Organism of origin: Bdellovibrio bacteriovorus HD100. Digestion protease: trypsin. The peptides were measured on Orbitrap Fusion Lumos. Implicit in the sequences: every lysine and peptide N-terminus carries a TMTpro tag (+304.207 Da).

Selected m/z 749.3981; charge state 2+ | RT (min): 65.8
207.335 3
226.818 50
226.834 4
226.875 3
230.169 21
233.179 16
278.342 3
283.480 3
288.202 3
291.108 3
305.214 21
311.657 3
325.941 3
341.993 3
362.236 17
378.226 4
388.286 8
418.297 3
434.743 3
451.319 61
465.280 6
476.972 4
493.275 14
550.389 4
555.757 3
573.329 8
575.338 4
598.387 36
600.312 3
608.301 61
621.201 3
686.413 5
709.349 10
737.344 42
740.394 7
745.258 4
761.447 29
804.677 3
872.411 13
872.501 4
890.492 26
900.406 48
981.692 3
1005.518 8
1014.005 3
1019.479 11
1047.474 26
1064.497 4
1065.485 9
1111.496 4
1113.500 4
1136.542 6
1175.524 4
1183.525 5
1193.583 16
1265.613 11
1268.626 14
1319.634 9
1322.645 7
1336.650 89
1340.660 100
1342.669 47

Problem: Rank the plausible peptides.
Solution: GMDEYFK - confident, 99%

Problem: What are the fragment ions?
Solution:
  451.319 y1
  608.301 b3
  900.406 b5
  737.344 b4
  598.387 y2
  761.447 y3
  890.492 y4
  1047.474 b6
  305.214 whole tag
  362.236 b1
  493.275 b2
  872.411 a5
  1019.479 a6
  709.349 a4
  1005.518 y5
  740.394 precursor-H2O^2+
  465.280 a2

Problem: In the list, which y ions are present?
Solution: y1, y2, y3, y4 and y5.

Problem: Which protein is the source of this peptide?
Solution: Aminopeptidase N (pepN, Q6MK88), residues 401 to 407.

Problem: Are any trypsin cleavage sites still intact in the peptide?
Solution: Missed sites: 0.

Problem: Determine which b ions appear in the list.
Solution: b1, b2, b3, b4, b5 and b6.